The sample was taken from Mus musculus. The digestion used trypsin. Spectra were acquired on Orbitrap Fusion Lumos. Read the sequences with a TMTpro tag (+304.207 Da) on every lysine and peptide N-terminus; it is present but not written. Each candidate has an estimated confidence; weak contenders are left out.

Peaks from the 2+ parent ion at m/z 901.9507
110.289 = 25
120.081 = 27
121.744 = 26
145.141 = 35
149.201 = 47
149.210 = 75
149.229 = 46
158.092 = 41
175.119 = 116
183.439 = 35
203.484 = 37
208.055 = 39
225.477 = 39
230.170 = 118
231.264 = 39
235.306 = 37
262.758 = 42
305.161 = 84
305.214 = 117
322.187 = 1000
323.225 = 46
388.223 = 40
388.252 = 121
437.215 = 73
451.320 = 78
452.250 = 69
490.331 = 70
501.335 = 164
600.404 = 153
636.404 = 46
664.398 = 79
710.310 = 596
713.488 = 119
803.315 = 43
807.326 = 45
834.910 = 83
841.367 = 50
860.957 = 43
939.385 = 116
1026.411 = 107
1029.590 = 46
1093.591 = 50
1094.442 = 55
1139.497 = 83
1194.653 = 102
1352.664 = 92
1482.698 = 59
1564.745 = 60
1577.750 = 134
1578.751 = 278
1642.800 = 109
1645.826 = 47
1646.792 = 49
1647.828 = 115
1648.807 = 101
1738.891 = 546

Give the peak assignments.
322.19: y2, 710.31: y6, 501.34: b2-CH4SO, 600.40: b3-CH4SO, 713.49: b4-CH4SO, 305.21: whole tag, 175.12: y1, 939.39: y9, 1026.41: y10, 305.16: y2-NH3, 1139.50: y11, 664.40: b3, 437.22: y3, 452.25: b1, 1093.59: b8, 1029.59: b8-CH4SO, 636.40: a3, 807.33: y7-H2O, 158.09: y1-NH3, 120.08: imm. F

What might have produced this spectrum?
M(ox)LVISGGDGSEDFR
Match confidence: secure

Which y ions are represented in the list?
y1, y2, y3, y6, y9, y10 and y11.